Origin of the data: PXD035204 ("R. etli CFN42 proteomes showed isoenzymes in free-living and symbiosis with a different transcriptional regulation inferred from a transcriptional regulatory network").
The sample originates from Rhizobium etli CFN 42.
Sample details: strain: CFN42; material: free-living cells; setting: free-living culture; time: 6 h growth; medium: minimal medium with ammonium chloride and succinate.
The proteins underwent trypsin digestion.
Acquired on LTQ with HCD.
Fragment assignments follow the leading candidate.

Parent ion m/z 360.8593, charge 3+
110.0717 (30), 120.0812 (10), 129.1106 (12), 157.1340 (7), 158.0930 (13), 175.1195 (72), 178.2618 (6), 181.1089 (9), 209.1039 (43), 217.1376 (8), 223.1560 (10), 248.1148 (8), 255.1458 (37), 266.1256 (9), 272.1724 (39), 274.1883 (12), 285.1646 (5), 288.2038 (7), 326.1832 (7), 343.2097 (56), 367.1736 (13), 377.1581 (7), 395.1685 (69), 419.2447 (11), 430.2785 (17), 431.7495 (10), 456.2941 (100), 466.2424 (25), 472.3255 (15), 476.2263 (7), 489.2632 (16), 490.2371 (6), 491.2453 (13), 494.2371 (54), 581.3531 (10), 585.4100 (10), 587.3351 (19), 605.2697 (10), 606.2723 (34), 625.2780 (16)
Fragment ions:
immonium H: 110.0717
y1-NH3: 158.0930
y1: 175.1195
a2: 181.1089
b2: 209.1039
b3-H2O: 248.1148
y2-NH3: 255.1458
b3: 266.1256
y2: 272.1724
y3-NH3: 326.1832
y3: 343.2097
a4: 367.1736
b4-H2O: 377.1581
b4: 395.1685
y4: 456.2941
a5: 466.2424
b5-H2O: 476.2263
b5: 494.2371
y5: 587.3351
b6: 625.2780
Sequence: HAGEVMLAPR
Confidence in the match: very strong, 99%
Molecular formula: C46H77N15O13S
Calculated mass: 1079.5546 Da
Explained intensity: 73%
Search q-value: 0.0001
Protein: DNA-directed RNA polymerase subunit beta (rpoB, Q2K9M4)
Location: 648-657
Precursor neutral mass: 1079.556 Da